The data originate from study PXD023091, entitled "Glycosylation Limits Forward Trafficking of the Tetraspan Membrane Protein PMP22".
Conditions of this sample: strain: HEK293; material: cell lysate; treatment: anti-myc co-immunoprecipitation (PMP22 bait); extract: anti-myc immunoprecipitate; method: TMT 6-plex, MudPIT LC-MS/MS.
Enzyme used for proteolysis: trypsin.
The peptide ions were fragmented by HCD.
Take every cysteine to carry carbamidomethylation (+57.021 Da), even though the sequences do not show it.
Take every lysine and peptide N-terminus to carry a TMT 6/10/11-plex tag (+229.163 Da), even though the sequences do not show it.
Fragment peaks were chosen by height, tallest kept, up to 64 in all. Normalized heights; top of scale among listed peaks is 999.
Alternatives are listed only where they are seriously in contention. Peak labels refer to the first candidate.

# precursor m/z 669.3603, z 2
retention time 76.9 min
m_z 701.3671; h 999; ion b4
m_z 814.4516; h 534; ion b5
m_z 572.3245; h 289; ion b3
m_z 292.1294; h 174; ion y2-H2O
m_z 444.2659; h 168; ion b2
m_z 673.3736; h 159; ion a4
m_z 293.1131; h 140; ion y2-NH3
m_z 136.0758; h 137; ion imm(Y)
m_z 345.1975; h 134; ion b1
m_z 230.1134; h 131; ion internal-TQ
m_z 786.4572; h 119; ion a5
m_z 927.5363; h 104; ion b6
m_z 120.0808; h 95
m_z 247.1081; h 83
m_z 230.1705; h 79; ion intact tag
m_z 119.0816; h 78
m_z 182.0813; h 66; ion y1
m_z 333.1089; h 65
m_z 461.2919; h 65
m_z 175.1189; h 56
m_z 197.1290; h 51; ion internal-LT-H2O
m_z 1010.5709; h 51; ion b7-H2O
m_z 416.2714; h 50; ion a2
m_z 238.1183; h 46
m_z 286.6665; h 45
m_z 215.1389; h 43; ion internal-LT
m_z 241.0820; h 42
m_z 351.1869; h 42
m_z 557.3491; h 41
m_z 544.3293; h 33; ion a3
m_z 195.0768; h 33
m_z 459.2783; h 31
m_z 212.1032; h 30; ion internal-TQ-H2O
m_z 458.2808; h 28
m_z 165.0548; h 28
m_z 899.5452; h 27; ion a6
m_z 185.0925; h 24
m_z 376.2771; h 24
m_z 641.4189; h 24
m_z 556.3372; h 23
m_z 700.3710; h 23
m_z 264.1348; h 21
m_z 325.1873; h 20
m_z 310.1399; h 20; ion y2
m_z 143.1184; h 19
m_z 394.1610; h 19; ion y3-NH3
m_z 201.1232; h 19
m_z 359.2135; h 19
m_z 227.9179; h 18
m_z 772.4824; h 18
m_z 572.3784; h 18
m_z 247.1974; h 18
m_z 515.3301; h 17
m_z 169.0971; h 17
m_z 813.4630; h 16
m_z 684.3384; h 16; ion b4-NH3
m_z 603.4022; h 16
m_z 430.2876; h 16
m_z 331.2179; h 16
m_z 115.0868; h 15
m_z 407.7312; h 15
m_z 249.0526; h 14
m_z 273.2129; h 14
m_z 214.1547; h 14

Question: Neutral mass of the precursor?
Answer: From (m/z − 1.00728) × 2 we get 1336.706 Da.

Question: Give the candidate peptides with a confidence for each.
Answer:
* DVQELLTQY (prob. 99%)

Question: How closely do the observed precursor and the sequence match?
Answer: theoretical_mz=669.3611; error=-1.3 ppm.

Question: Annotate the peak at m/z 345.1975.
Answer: The annotation at m/z 345.1975 is b1, which stands for the first residue (D), charge 1+.

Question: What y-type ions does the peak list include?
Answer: y1 and y2.

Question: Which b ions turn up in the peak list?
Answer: b1, b2, b3, b4, b5 and b6.